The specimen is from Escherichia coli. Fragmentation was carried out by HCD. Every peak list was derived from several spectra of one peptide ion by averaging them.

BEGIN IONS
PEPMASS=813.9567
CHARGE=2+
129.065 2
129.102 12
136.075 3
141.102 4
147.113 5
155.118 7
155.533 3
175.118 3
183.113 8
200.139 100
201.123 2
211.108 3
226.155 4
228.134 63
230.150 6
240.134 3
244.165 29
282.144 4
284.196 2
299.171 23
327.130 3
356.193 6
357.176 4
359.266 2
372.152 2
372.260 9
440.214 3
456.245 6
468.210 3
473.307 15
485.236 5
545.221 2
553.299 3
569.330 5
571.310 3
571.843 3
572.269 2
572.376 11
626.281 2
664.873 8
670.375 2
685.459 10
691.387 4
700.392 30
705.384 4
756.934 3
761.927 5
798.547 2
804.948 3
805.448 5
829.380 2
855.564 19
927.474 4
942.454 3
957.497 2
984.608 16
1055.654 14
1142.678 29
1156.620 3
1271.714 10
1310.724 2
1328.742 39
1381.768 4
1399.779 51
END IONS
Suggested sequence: NIAGESAEGLLVTKPK (99%)
Mods: none
Elemental formula: C71H123N19O24
Calculated mass: 1625.8988 Da
Share of listed intensity explained: 88%
Bonds covered: 15 of 15
Stretches of unproven order: none
Annotation:
- internal AG, 129.065
- y1-H2O, 129.102
- y1, 147.113
- internal VT-H2O, 183.113
- a2, 200.139
- internal VT, 201.123
- b2-NH3, 211.108
- y2-H2O, 226.155
- b2, 228.134
- internal TK, 230.150
- y2, 244.165
- b3-NH3, 282.144
- internal GLL, 284.196
- b3, 299.171
- b4, 356.193
- y3, 372.260
- b5-NH3, 468.210
- y4, 473.307
- b5, 485.236
- y11++, 571.843
- b6, 572.269
- y5, 572.376
- b7-NH3, 626.281
- y13++, 664.873
- y6, 685.459
- y14-H2O++, 691.387
- y14++, 700.392
- y15++, 756.934
- y7, 798.547
- precursor-H2O++, 804.948
- precursor-NH3++, 805.448
- y8, 855.564
- b10, 942.454
- y9, 984.608
- y10, 1055.654
- y11, 1142.678
- y12, 1271.714
- y13-H2O, 1310.724
- y13, 1328.742
- y14-H2O, 1381.768
- y14, 1399.779